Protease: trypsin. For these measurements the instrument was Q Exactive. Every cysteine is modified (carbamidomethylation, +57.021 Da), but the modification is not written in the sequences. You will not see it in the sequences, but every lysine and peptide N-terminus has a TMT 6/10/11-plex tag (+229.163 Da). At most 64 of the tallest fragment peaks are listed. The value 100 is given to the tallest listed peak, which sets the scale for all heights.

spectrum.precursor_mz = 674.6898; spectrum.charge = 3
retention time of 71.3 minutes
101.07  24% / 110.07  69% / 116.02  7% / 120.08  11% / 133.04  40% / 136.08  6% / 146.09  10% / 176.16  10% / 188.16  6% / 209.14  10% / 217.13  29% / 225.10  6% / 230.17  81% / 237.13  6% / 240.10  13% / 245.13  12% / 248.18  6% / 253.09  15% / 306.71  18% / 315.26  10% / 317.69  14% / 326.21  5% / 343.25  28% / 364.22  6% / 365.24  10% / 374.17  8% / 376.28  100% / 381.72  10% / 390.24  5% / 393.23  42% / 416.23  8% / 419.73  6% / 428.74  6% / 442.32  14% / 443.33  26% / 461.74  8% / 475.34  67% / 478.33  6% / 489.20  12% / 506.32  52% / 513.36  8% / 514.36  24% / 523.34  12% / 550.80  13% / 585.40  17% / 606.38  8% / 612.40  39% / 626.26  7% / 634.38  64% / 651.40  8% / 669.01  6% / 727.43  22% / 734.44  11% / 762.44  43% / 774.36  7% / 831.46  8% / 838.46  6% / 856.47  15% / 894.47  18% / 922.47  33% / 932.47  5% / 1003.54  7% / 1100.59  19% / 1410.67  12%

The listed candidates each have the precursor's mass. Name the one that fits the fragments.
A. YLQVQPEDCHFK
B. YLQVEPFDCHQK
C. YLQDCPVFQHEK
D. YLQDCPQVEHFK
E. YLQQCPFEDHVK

Chosen: E (YLQQCPFEDHVK).

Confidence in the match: 99%
What each peak is: 376.28 is y1 | 230.17 is cleaved tag | 110.07 is immonium H | 475.34 is y2 | 634.38 is b3 | 506.32 is b2 | 762.44 is b4 | 393.23 is b1 | 133.04 is immonium C(cam) | 612.40 is y3 | 922.47 is b5 | 217.13 is PF-CO internal | 101.07 is immonium Q | 727.43 is y4 | 1100.59 is y7 | 306.71 is y3^2 | 894.47 is a5 | 856.47 is y5 | 253.09 is DH internal | 550.80 is y7^2 | 245.13 is PF internal | 489.20 is PFED internal | 1410.67 is b9 | 734.44 is a4 | 120.08 is immonium F | 365.24 is a1 | 209.14 is HV-CO internal | 374.17 is PFE internal | 606.38 is a3 | 774.36 is b10^2 | 1003.54 is y6 | 626.26 is PFEDH internal | 225.10 is DH-CO internal | 419.73 is y5-H2O^2 | 364.22 is y4^2 | 838.46 is y5-H2O | 478.33 is a2 | 669.01 is prec-NH3^3 | 136.08 is immonium Y | 237.13 is HV internal | 428.74 is y5^2